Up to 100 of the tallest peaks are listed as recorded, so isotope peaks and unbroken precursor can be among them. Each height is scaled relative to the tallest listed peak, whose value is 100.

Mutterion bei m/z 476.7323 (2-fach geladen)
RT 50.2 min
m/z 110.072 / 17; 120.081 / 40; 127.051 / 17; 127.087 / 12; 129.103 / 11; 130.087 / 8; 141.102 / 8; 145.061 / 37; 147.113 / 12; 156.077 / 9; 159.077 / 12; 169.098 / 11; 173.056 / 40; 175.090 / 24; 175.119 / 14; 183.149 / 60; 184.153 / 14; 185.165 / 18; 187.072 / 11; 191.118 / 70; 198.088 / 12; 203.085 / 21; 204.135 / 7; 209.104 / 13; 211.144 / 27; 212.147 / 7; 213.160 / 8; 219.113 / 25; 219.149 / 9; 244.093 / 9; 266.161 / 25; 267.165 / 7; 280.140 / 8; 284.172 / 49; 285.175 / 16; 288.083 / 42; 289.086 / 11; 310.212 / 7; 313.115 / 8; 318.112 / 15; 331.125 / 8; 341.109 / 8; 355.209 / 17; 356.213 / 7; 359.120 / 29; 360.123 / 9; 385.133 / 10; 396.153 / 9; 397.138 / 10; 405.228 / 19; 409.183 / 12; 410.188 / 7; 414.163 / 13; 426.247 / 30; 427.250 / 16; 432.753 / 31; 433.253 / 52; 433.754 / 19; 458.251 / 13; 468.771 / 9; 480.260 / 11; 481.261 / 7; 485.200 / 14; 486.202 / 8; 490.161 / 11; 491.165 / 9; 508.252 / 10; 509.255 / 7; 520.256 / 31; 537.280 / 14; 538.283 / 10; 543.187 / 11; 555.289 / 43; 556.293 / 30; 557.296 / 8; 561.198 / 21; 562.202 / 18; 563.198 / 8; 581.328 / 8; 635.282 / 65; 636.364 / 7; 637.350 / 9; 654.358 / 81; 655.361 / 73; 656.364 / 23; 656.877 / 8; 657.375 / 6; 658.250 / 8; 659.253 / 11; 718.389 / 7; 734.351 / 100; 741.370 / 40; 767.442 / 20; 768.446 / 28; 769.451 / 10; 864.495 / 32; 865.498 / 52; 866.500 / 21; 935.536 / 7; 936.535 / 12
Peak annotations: 175.119 is y1 +R, 405.228 is y3 +MV, 520.256 is y4 +D, 635.282 is y5 +D, 734.351 is y6 +V, 219.113 is b2 +AF, 191.118 is a2, 120.081 is F immonium
Ranking:
- AFVDDMVR: 0.99
Mass error: +1.7 ppm
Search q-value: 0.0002
Neutral mass: 951.450 Da
Order not shown by the fragments: A1-F2, M6-V7

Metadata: Sample: Moorella thermoacetica ATCC 39073. The enzyme used for digestion was trypsin. The fragmentation method was HCD, and the measurements were made on Orbitrap Fusion Lumos.